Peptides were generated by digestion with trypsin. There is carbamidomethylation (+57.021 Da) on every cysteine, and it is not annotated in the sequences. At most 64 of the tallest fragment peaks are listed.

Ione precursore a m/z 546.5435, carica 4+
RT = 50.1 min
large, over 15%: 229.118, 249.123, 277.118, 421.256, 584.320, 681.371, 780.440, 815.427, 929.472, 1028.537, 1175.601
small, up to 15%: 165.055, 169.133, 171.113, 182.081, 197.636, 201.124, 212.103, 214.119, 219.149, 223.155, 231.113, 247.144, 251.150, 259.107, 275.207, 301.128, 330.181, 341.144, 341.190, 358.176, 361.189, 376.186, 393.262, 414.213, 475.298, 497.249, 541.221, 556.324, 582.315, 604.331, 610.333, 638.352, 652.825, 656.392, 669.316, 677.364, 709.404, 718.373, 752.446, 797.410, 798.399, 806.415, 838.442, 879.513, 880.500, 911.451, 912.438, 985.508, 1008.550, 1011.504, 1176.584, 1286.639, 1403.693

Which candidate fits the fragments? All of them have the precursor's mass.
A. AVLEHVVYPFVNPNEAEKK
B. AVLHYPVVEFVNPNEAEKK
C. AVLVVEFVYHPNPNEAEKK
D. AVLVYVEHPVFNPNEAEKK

Candidate B, AVLHYPVVEFVNPNEAEKK. Counting the matched b and y ions gives 9 for A, 16 for B, 6 for C and 8 for D.

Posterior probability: 0.99
Interpreted peaks: 171.113 b2, 201.124 internal VE-CO, 212.103 internal NP, 214.119 internal VN, 219.149 internal FV-CO, 223.155 internal LH-CO, 229.118 internal VE, 247.144 internal FV, 249.123 internal EF-CO, 251.150 internal LH, 259.107 internal EF-H2O, 275.207 y2, 277.118 internal EF, 301.128 internal HY, 341.144 internal PNE, 341.190 b6^2+, 358.176 internal VEF-H2O, 361.189 internal FVN, 376.186 internal VEF, 393.262 a4, 414.213 internal LHY, 421.256 b4, 497.249 internal HYPV, 541.221 internal PNEAE, 556.324 a5, 584.320 b5, 604.331 y5, 652.825 y11^2+, 669.316 internal PNEAEK, 681.371 b6, 718.373 y6, 752.446 a7, 780.440 b7, 797.410 y7-H2O, 798.399 y7-NH3, 815.427 y7, 879.513 b8, 911.451 y8-H2O, 912.438 y8-NH3, 929.472 y8, 1008.550 b9, 1011.504 y9-NH3, 1028.537 y9, 1175.601 y10, 1286.639 y11-H2O